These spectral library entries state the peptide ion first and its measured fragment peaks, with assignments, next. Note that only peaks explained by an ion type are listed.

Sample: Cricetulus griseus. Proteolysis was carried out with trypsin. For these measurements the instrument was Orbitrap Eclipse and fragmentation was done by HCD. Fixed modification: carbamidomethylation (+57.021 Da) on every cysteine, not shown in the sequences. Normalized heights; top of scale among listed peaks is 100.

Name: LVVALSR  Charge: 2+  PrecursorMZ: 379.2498
86.096 Th, 100 imm(L/I)
143.118 Th, 4 int(VA-CO)
157.133 Th, 18 int(AL-CO)
158.092 Th, 3 y1-NH3
171.112 Th, 5 int(VA)
175.119 Th, 20 y1
185.129 Th, 6 int(AL)
185.164 Th, 73 a2
201.123 Th, 3 int(LS)
213.159 Th, 30 b2
245.125 Th, 4 y2-NH3
262.151 Th, 3 y2
273.175 Th, 2 y5++
284.197 Th, 2 int(VAL)
312.228 Th, 2 b3
358.208 Th, 2 y3-NH3
375.235 Th, 10 y3
429.243 Th, 2 y4-NH3
446.271 Th, 34 y4
527.328 Th, 2 y5-H2O
545.339 Th, 96 y5
644.406 Th, 13 y6
Chance of being right: 99%

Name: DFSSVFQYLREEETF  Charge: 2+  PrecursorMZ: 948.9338
166.086 Th, 34 y1
213.087 Th, 6 int(ET-H2O)
231.098 Th, 7 int(ET)
235.107 Th, 67 a2
249.124 Th, 7 y2-H2O
263.102 Th, 62 b2
267.134 Th, 42 y2
276.134 Th, 12 int(FQ)
332.125 Th, 18 b3-H2O
350.134 Th, 17 b3
419.156 Th, 47 b4-H2O
437.167 Th, 9 b4
508.237 Th, 6 a5
518.223 Th, 34 b5-H2O
536.238 Th, 12 b5
544.237 Th, 8 int(REEE)
683.300 Th, 10 b6
792.363 Th, 6 y6-H2O
793.343 Th, 6 b7-H2O
810.359 Th, 41 y6
905.435 Th, 7 y7-H2O
923.440 Th, 25 y7
1068.498 Th, 8 y8-H2O
1086.508 Th, 47 y8
1196.562 Th, 14 y9-H2O
1197.549 Th, 18 y9-NH3
1214.570 Th, 44 y9
1243.619 Th, 13 b10
1343.623 Th, 12 y10-H2O
1361.636 Th, 100 y10
1372.640 Th, 9 b11
1373.654 Th, 9 b11 isotope
1460.701 Th, 17 y11
1473.697 Th, 7 a12
1501.691 Th, 21 b12
1547.746 Th, 12 y12
1630.741 Th, 33 b13
1634.784 Th, 9 y13
Chance of being right: 99%

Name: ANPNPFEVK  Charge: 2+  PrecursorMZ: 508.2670
120.080 Th, 34 imm(F)
129.102 Th, 100 y1-H2O
130.086 Th, 29 y1-NH3
147.113 Th, 54 y1
158.092 Th, 14 a2
169.060 Th, 32 b2-NH3
186.087 Th, 53 b2
246.182 Th, 16 y2
310.176 Th, 15 y5++
367.197 Th, 40 y6++
374.171 Th, 13 int(PFE)
415.724 Th, 68 y7++
473.237 Th, 10 int(PFEV)
585.265 Th, 19 int(PNPFE)
619.344 Th, 95 y5
733.386 Th, 23 y6
830.436 Th, 83 y7
Chance of being right: 90%